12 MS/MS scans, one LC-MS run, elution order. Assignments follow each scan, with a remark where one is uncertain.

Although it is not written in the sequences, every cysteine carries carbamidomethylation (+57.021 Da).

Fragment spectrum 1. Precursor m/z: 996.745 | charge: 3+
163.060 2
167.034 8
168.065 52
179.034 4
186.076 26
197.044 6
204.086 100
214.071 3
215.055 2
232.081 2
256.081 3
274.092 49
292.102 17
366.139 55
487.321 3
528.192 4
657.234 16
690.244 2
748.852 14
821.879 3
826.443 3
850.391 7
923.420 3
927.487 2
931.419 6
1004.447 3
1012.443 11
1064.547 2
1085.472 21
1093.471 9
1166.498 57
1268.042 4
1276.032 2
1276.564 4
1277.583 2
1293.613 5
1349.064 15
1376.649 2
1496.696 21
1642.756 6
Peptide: DN(+1694.60)HTHSDIQVK 90%
Stretches of unproven order: D1-N2, H5-D7, I8-K11
Peak assignments:
168.065: ox HexNAc-2H2O
186.076: ox HexNAc-H2O
204.086: ox HexNAc
274.092: ox NeuAc-H2O
292.102: ox NeuAc
366.139: ox HexHexNAc
487.321: y4
528.192: ox Hex2HexNAc
657.234: ox HexHexNAcNeuAc
748.852: Y1++
821.879: Y1+Fuc++
826.443: y7
850.391: Y2++
923.420: Y2+Fuc++
927.487: y8
931.419: Y3++
1012.443: Y4++
1064.547: y9
1093.471: Y5++
1293.613: Y0
1496.696: Y1
1642.756: Y1+Fuc

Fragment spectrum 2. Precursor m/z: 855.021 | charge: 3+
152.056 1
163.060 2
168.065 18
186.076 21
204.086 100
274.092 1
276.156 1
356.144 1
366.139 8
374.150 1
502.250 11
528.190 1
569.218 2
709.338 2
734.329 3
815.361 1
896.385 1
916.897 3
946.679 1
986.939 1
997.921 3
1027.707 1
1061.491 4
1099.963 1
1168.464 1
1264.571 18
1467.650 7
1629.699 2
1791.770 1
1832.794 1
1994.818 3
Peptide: VN(+1501.56)CSVPEEK 90%
Stretches of unproven order: V1-C3, S4-V5, P6-E7, E8-K9
Peak assignments:
168.065: ox HexNAc-2H2O
186.076: ox HexNAc-H2O
204.086: ox HexNAc
276.156: y2
356.144: b3-H2O
366.139: ox HexHexNAc
374.150: b3
502.250: y4
528.190: ox Hex2HexNAc
734.329: Y2++
815.361: Y3++
896.385: Y4++
1061.491: Y0
1264.571: Y1
1467.650: Y2
1629.699: Y3
1791.770: Y4

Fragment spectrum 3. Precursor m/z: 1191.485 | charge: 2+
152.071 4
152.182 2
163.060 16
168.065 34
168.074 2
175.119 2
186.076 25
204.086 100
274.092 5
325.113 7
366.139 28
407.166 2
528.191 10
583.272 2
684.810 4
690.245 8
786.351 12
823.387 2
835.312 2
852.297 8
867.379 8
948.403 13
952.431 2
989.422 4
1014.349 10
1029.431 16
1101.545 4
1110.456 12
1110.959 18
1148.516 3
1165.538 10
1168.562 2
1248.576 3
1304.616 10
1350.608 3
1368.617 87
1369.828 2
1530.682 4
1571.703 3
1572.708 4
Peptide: VNETEM(+15.99)DIAK carrying about 1216 Da of N-glycan of unsettled composition 90%
Peak assignments:
168.065: ox HexNAc-2H2O
186.076: ox HexNAc-H2O
204.086: ox HexNAc
366.139: ox HexHexNAc
528.191: ox Hex2HexNAc
583.272: Y0++
684.810: Y1++
786.351: Y2++
823.387: y7
835.312: b7
867.379: Y3++
948.403: b8
952.431: y8
1029.431: Y5++
1165.538: Y0
1368.617: Y1
1571.703: Y2
1572.708: Y2 iso1

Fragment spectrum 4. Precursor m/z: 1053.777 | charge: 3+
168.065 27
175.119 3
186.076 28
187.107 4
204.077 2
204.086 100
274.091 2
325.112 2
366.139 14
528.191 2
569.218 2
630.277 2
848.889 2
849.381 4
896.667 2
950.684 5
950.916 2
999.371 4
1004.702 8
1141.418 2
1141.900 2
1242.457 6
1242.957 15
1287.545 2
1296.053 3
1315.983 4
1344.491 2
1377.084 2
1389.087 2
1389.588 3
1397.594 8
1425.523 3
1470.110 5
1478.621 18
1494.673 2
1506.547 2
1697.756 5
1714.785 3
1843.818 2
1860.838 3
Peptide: no reliable match

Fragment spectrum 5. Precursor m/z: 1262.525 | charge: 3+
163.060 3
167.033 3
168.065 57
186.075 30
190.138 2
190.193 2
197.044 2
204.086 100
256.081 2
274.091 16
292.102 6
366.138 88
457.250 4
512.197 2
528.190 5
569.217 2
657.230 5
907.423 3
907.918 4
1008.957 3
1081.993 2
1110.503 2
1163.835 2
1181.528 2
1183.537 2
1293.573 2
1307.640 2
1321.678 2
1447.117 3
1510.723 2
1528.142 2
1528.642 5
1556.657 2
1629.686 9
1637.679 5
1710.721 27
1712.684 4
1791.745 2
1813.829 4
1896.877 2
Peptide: no confident match

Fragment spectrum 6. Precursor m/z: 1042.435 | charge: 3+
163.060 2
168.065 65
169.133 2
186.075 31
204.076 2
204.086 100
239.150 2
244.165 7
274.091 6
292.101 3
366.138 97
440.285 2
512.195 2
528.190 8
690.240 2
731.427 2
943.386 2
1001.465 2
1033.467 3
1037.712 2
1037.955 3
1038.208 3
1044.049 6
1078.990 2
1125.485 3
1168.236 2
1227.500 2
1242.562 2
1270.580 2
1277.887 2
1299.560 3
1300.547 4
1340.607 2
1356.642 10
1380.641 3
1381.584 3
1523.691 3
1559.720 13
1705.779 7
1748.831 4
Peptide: none found

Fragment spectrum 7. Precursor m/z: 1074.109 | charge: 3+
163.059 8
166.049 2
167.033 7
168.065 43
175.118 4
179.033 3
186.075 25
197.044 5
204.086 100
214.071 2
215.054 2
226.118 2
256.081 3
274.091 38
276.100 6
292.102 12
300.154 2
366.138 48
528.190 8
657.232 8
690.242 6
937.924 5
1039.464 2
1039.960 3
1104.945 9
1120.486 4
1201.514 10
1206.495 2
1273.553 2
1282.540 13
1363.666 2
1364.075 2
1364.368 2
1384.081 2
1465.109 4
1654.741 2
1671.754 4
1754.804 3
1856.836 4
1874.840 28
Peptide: ELGVVMYN(+1548.54)CSCLAR 90%
Stretches of unproven order: E1-G3, V5-A13
Peak assignments:
168.065: ox HexNAc-2H2O
175.118: y1
186.075: ox HexNAc-H2O
204.086: ox HexNAc
274.091: ox NeuAc-H2O
292.102: ox NeuAc
300.154: b3
366.138: ox HexHexNAc
528.190: ox Hex2HexNAc
657.232: ox HexHexNAcNeuAc
937.924: Y1++
1039.464: Y2++
1039.960: Y2++ iso1
1120.486: Y3++
1201.514: Y4++
1273.553: y10
1282.540: Y5++
1671.754: Y0
1874.840: Y1

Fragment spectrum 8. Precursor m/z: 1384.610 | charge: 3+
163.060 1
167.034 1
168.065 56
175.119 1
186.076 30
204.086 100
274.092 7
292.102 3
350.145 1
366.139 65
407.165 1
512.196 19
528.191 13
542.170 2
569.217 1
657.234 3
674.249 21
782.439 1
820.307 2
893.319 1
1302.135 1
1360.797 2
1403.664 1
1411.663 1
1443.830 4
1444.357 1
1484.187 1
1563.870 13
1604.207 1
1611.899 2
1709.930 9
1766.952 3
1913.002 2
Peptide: no peptide assigned

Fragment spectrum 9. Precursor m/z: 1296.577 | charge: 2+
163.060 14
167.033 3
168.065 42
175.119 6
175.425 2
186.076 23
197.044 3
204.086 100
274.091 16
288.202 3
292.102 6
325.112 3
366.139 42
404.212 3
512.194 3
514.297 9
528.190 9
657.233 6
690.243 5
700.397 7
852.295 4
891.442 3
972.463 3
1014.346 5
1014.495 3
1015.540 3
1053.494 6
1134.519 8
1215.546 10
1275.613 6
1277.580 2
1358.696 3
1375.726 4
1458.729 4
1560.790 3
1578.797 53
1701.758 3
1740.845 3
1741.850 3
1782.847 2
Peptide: FNVSLDSVPELR, glycosylated (about 1216 Da of glycan, composition uncertain) 90%
Peak assignments:
168.065: ox HexNAc-2H2O
175.119: y1
186.076: ox HexNAc-H2O
204.086: ox HexNAc
288.202: y2
366.139: ox HexHexNAc
514.297: y4
528.190: ox Hex2HexNAc
700.397: y6
891.442: Y2++
972.463: Y3++
1015.540: y9
1053.494: Y4++
1134.519: Y5++
1375.726: Y0
1578.797: Y1

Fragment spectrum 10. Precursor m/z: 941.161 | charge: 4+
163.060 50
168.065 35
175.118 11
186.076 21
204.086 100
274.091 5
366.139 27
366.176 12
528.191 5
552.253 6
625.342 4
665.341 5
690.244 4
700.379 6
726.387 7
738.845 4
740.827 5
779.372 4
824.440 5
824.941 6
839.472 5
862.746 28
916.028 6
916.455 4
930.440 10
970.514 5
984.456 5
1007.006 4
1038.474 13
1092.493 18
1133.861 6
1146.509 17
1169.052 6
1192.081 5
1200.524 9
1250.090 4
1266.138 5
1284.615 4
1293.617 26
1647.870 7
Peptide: LDHWLMSNSSELMITHALER with an N-glycan of about 1378 Da, composition not settled 90%
Peak assignments:
168.065: ox HexNAc-2H2O
175.118: y1
186.076: ox HexNAc-H2O
204.086: ox HexNAc
366.139: ox HexHexNAc
366.176: b3
528.191: ox Hex2HexNAc
552.253: b4
625.342: y5
665.341: b5
726.387: y6
839.472: y7
862.746: Y1+++
916.455: y16++
930.440: Y2+++
970.514: y8
984.456: Y3+++
1038.474: Y4+++
1092.493: Y5+++
1192.081: Y0++
1293.617: Y1++

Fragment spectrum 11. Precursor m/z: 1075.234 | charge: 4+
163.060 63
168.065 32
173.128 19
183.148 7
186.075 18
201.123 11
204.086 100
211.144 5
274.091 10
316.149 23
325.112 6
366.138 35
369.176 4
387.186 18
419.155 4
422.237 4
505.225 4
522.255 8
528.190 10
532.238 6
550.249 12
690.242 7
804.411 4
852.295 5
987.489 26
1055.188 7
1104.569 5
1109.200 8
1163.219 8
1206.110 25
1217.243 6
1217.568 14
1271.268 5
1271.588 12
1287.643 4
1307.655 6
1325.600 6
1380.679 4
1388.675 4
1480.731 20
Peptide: SLDAYPILNQAQALENHTEVQFQK plus an N-glycan near 1541 Da; its composition is open 90%
Peak assignments:
168.065: ox HexNAc-2H2O
173.128: a2
183.148: internal PI-CO
186.075: ox HexNAc-H2O
201.123: b2
204.086: ox HexNAc
211.144: internal PI
316.149: b3
366.138: ox HexHexNAc
369.176: b4-H2O
387.186: b4
422.237: y3
522.255: a5
528.190: ox Hex2HexNAc
532.238: b5-H2O
550.249: b5
987.489: Y1+++
1055.188: Y2+++
1109.200: Y3+++
1163.219: Y4+++
1217.243: Y5+++
1217.568: Y5+++ iso1
1480.731: Y1++

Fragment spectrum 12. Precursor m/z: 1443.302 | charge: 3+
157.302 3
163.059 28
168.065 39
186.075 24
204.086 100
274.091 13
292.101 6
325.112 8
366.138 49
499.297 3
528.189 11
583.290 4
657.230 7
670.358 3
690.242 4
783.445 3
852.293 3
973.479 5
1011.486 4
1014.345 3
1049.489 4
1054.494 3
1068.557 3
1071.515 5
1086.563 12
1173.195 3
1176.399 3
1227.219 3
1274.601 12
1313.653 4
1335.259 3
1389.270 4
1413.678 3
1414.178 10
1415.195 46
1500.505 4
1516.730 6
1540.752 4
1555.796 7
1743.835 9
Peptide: no reliable match

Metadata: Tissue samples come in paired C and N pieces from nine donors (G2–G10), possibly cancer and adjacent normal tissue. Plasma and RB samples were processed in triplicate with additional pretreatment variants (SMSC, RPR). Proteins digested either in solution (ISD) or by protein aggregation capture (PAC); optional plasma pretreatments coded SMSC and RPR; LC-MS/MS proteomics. Protein digestion was performed with trypsin. Peptide fragmentation: HCD.